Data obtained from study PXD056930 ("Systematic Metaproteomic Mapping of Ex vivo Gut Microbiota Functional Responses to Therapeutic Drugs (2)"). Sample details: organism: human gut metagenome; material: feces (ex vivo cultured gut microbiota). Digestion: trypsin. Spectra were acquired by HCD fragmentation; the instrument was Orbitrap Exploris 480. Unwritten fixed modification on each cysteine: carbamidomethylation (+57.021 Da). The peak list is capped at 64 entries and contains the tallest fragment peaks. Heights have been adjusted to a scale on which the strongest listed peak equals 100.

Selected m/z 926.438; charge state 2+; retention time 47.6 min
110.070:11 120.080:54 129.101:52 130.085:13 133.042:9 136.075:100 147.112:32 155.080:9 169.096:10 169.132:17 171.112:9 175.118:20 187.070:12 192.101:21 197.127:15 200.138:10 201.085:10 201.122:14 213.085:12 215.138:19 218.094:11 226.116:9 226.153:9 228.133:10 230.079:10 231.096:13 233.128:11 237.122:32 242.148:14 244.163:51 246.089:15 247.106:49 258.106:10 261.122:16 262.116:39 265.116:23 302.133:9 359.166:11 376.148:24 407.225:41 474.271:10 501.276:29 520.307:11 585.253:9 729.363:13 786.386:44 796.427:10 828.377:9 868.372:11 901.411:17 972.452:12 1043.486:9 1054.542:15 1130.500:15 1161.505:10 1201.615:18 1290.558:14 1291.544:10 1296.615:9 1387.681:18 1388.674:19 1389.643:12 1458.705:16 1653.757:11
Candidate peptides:
- YTEAGEFEEYLIYPK | almost certain, 99%
Mods: none; Elemental formula: C88H122N16O28; Theoretical neutral mass: 1850.8614 Da; Bonds covered: 9 of 14; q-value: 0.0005; Measured neutral mass: 1850.861 Da
Fragment ions: 120.080 (F immonium), 129.101 (y1-H2O), 130.085 (y1-NH3), 136.075 (Y immonium), 147.112 (y1), 187.070 (internal GE), 201.085 (internal EA), 213.085 (internal TE-H2O), 226.153 (y2-H2O), 231.096 (internal TE), 233.128 (internal YP-CO), 237.122 (a2), 244.163 (y2), 247.106 (b2-H2O), 258.106 (internal EAG), 261.122 (internal YP), 265.116 (b2), 302.133 (internal TEA), 376.148 (b3-H2O), 407.225 (y3), 520.307 (y4), 1054.542 (y8), 1201.615 (y9), 1387.681 (y11), 1388.674 (y11 13C), 1458.705 (y12)